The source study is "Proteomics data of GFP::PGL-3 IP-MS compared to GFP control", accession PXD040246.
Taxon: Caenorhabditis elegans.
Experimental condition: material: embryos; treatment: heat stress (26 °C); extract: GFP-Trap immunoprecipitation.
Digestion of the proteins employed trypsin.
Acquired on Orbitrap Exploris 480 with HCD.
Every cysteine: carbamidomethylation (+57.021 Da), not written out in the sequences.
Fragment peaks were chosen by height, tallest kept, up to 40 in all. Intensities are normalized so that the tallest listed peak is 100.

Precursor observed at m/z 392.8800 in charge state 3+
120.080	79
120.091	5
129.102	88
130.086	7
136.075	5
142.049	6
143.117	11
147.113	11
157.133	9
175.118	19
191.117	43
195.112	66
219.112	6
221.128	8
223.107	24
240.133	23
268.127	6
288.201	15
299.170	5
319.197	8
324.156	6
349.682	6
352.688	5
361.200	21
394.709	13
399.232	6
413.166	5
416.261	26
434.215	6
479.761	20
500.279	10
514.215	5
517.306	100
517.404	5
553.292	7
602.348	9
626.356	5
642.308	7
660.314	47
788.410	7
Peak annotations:
y1	147.113
y3	319.197
y4	434.215
y6	660.314
y7	788.410
y7 2+	394.709
y9 2+	479.761
y10 2+	553.292
b2	219.112
b5	517.306
y1-H2O	129.102
y1-NH3	130.086
y6-H2O	642.308
b5-NH3	500.279
b6-NH3 2+	299.170
a2	191.117
int(PEDA)	413.166
int(PEDAT)	514.215
immonium F	120.080
Candidates: {"AFGLKPEDATK": "99%"}
Calculated mass: 1175.6186 Da
Precursor mass error: -0.4 ppm
Matched intensity: 62%
Cleavages seen: 7 of 10
Neutral mass: 1175.618 Da
Residues whose order the peaks leave open: G3-L4, P6-E7, A9-T10